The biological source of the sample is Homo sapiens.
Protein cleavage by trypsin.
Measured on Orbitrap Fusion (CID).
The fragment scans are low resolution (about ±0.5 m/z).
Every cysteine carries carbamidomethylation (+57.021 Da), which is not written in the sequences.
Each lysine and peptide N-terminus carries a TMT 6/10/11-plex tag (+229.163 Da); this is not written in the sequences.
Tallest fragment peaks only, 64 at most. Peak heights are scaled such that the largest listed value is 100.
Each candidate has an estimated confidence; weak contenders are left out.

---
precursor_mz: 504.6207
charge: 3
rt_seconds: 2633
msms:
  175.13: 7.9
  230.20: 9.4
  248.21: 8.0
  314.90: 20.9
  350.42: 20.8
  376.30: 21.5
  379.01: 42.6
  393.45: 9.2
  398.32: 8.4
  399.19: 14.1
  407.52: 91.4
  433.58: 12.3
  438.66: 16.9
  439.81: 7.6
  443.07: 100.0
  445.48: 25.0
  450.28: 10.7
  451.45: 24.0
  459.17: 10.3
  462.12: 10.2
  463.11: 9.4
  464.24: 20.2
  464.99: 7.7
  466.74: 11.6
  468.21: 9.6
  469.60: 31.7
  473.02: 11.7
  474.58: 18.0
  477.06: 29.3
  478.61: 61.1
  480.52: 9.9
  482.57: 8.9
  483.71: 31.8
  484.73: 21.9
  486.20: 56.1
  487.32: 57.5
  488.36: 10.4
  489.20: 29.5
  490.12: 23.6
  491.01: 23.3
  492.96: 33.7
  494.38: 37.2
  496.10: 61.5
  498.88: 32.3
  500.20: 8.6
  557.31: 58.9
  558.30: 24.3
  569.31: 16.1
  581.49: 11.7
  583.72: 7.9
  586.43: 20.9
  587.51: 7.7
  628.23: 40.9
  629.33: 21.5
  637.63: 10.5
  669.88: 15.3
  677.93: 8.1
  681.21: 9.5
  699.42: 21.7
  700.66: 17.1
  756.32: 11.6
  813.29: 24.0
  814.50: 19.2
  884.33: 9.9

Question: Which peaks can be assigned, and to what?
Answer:
* 175.13 = y1 +R
* 399.19 = y3 +SH
* 486.20 = y4 +S
* 628.23 = y6 +AA
* 379.01 = y8++ +GA
* 813.29 = y9 +G
* 586.43 = b4
* 884.33 = b8
* 443.07 = b8++
* 478.61 = b9++ +A
* 468.21 = y4-H2O
* 350.42 = y7++ or b5++
* 398.32 = b7-H2O++ or y9-H2O++
* 407.52 = b7++ or y9++
* 557.31 = y5 or b11++
* 699.42 = b5 or y7
* 756.32 = y8 or b6
* 498.88 = p-H2O+++
* 587.51 = b4 isotope
* 629.33 = y6 isotope

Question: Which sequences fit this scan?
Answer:
1. VLSGLGGAAASSHR (99%)

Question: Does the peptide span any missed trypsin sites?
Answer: No, none.

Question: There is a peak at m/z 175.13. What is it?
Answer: m/z 175.13 is due to y1, that is, the last residue (R), charge 1+.

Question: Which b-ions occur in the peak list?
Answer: b4, b8 and b9.

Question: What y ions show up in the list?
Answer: y1, y3, y4, y6, y8 and y9.